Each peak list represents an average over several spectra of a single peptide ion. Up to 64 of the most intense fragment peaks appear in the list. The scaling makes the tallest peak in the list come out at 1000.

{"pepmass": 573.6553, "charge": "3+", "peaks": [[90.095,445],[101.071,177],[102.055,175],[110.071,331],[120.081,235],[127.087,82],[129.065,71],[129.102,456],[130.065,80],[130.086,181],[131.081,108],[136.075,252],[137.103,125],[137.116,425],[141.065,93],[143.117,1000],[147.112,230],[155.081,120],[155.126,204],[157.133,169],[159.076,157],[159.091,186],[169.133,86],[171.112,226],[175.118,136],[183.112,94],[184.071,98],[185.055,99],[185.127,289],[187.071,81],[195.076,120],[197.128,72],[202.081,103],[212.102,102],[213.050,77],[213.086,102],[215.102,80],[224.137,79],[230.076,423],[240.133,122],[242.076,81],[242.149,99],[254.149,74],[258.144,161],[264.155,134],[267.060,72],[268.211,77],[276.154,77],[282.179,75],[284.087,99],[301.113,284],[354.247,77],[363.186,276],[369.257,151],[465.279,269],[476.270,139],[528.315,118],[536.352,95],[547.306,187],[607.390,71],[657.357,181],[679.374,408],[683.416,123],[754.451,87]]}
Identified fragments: 155.126 y1 +K(+8), 268.211 y2 +L, 369.257 y3 +T, 683.416 y6 +TNV, 754.451 y7 +A, 224.137 b2 +GR(+10), 465.279 b4 +LQ, 679.374 b6 +VD, 137.116 y1-H2O, 476.270 y10-H2O++, 101.071 immonium Q
Top hit: GR(+10)LQVDAGGTATNVTLK(+8)
Match probability: 0.99
Modified residues: a heavy SILAC label on R2 and a heavy SILAC label on K17; Formula: C59[13C]12H125N17[15N]6O25; Calculated monoisotopic mass: 1717.9442 Da; Explained intensity: 19%; Cleavages seen: 8 of 16; Source protein: Antigen 43 (flu, P39180); Protein positions: 293-309; Species: Escherichia coli

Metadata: The analysed material came from Escherichia coli. Peptide fragmentation: HCD.